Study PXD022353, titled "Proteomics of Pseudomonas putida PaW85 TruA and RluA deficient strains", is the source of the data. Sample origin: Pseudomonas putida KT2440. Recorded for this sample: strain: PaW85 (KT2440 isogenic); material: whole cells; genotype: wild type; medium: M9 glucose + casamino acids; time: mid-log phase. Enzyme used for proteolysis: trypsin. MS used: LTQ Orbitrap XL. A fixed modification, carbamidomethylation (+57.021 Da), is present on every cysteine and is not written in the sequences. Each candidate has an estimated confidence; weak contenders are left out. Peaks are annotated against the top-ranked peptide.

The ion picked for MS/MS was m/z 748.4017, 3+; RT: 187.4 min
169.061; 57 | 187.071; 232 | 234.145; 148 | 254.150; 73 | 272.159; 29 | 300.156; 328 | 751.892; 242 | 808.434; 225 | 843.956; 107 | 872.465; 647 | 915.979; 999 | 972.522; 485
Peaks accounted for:
* 234.145 = y2+
* 751.892 = y14++
* 808.434 = y15++
* 843.956 = y16++
* 872.465 = y17++
* 915.979 = y18++
* 972.522 = y19++
* 187.071 = b2+
* 300.156 = b3+
* 169.061 = b2-H2O+
* 272.159 = a3+
Assignment: EGILSGAIAEGTALRQEELASK
Match probability: 90%
Modified residues: none
Calculated mass: 2242.1805 Da
Mass error: +1.2 ppm
Explained intensity: 98%
Backbone bonds with an ion: 8 of 21
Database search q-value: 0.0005
Protein match: Transcriptional regulator, GntR family (PP_4345, Q88EV7)
Protein positions: 29-50